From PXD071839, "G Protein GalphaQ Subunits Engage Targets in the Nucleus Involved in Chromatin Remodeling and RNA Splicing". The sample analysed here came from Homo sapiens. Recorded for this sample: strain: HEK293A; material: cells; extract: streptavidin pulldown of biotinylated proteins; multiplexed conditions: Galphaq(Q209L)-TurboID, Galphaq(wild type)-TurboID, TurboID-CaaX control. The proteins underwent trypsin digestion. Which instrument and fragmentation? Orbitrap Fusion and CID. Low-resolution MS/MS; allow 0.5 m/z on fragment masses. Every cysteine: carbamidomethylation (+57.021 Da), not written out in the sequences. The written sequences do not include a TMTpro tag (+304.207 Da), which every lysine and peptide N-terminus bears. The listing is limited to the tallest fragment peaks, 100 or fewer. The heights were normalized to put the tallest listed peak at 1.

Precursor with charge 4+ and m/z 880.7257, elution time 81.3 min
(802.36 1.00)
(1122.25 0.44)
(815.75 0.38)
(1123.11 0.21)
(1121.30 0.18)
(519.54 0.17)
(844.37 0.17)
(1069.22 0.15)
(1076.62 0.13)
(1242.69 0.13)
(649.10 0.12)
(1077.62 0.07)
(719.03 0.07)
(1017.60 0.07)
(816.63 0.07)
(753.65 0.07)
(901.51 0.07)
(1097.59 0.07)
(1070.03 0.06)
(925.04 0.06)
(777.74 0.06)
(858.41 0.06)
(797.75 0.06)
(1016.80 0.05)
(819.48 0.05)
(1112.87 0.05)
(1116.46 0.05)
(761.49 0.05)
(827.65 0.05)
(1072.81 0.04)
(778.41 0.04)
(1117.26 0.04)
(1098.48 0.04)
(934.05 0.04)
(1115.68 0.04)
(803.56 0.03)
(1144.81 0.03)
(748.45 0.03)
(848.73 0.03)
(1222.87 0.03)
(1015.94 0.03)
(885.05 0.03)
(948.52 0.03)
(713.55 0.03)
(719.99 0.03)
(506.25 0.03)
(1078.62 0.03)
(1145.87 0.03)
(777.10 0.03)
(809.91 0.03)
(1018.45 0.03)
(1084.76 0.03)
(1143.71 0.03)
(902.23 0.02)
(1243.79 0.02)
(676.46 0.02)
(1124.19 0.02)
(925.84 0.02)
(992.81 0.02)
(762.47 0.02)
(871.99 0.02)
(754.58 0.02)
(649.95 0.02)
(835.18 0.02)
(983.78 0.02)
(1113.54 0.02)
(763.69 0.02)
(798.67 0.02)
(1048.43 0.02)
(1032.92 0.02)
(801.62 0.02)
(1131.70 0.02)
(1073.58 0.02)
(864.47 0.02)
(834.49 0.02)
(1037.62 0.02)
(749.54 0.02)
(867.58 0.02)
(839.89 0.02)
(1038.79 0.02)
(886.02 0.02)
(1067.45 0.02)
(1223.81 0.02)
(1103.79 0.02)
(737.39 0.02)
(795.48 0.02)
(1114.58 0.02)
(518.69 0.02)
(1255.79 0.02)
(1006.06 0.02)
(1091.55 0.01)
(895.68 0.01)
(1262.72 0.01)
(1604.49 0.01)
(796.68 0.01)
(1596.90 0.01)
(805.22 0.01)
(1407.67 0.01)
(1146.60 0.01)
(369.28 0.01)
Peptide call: KGAGDGSDEEVDGKADGAEAKPAE, confident
Mods: only the fixed ones
Chemical formula: C124[13C]28H247N31[15N]8O54
Calculated monoisotopic mass: 3518.8483 Da
Error: +7.2 ppm
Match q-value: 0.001
From protein: Myosin-9 (MYH9, P35579)
Location: 1937-1960
Protein's organism: Homo sapiens
Peak annotations:
- b5 2+, 519.54
- b8 2+, 649.10
- b9 2+, 713.55
- y4, 748.45
- y4 iso1, 749.54
- y5-NH3, 802.36
- y5-NH3 iso1, 803.56
- b16 3+, 815.75
- y5, 819.48
- b12 2+, 885.05
- y13 2+, 934.05
- y6, 948.52
- b21 3+, 1069.22
- y8, 1076.62
- y16 2+, 1112.87
- b16 2+, 1222.87